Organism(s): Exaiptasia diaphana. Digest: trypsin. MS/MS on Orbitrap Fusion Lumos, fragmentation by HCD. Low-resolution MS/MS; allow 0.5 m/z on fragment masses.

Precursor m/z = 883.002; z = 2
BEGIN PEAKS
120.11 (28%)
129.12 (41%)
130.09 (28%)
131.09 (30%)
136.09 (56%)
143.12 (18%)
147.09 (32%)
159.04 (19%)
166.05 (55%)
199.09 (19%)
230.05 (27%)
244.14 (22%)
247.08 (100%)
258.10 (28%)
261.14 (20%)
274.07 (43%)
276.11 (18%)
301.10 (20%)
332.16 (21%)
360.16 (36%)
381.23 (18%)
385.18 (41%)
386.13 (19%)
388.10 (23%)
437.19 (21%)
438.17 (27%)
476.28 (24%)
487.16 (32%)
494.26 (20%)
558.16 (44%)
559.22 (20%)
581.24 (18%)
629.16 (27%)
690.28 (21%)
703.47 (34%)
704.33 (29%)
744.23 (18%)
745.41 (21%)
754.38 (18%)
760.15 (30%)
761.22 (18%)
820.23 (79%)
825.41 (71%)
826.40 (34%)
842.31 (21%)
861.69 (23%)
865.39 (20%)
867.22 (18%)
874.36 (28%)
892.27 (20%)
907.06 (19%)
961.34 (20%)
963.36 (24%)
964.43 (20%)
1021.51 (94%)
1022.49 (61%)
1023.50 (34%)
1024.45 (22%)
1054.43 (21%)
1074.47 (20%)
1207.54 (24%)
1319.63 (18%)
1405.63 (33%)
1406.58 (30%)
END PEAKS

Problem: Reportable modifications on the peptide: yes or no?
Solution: The answer is yes: oxidation on M2.

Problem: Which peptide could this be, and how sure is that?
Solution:
  VM(ox)LPTGEPVPAVLLANK (firm)

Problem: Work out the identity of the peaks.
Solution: 247.08 = b2, 1021.51 = y10, 825.41 = y8, 1022.49 = y10 13C, 558.16 = y5 or b5, 129.12 = y1-H2O, 360.16 = b3, 703.47 = y14(2+), 826.40 = y8 13C, 1405.63 = y14, 147.09 = y1, 1406.58 = y14 13C, 760.15 = y15(2+), 1207.54 = b12 or y12, 332.16 = y3 or a3, 261.14 = y2, 744.23 = b7